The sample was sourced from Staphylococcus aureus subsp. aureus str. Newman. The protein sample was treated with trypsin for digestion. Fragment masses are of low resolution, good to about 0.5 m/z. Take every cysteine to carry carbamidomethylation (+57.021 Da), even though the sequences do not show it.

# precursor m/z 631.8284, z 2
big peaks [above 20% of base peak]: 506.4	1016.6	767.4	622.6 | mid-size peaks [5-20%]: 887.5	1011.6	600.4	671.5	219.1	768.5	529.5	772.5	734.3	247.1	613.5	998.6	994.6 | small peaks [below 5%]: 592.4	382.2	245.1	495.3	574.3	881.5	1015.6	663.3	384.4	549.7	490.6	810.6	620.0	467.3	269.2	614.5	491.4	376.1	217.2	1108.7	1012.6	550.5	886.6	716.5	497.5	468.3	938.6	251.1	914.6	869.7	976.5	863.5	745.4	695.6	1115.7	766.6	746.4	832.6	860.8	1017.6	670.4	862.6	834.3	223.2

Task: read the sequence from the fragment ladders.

Precursor m/z 631.8284, charge 2+, neutral mass 1261.642 Da.

y ladder (C-terminus first), start = water + proton (19.018):
y2 269.2: +250.2 = a gap, perhaps H + L/I, or S + Y
y3 382.2: +113.0 = L/I
y4 529.5: +147.3 = F
y5 600.4: +70.9 = A
y6 671.5: +71.1 = A
y7 772.5: +101.0 = T
y8 887.5: +115.0 = D
y9 1016.6: +129.1 = E
Going from the last y ion to the whole peptide (MH+): 246.0 = a gap, perhaps D + M, or F + V, or M(+15.99) + V

b-ion ladder, read starting at the N-terminus, from a single proton (1.007):
b2 247.1: +246.1 = a gap, perhaps D + M, or F + V, or M(+15.99) + V
b3 376.1: +129.0 = E
b5 592.4: +216.3 = a gap, perhaps D + T, or E + S
b6 663.3: +70.9 = A
b7 734.3: +71.0 = A
b8 881.5: +147.2 = F
b9 994.6: +113.1 = L/I
b10 1108.7: +114.1 = N
MH+ minus water minus the last b ion: 135.9 = unidentified residues

Reading, N- to C-terminus: [246.1]EDTAAFLN[135.9] (unresolved stretches are given as masses). I and L are not distinguished.

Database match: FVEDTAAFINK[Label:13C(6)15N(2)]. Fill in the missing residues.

FV weighs 246.137, for the gap of 246.1.
K[Label:13C(6)15N(2)] weighs 136.109, for the gap of 135.9.
Calculated mass 1261.643 Da; observed 1261.642 Da.

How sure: 0.99
Annotated peaks: 1016.6 is y9+; 622.6 is precursor-H2O++; 887.5 is y8+; 600.4 is y5+; 671.5 is y6+; 219.1 is a2+; 529.5 is y4+; 772.5 is y7+; 734.3 is b7+; 247.1 is b2+; 998.6 is y9-H2O+; 994.6 is b9+; 592.4 is b5+; 382.2 is y3+; 574.3 is b5-H2O+; 881.5 is b8+; 663.3 is b6+; 269.2 is y2+; 376.1 is b3+; 1108.7 is b10+; 716.5 is b7-H2O+; 1017.6 is y9+ 13C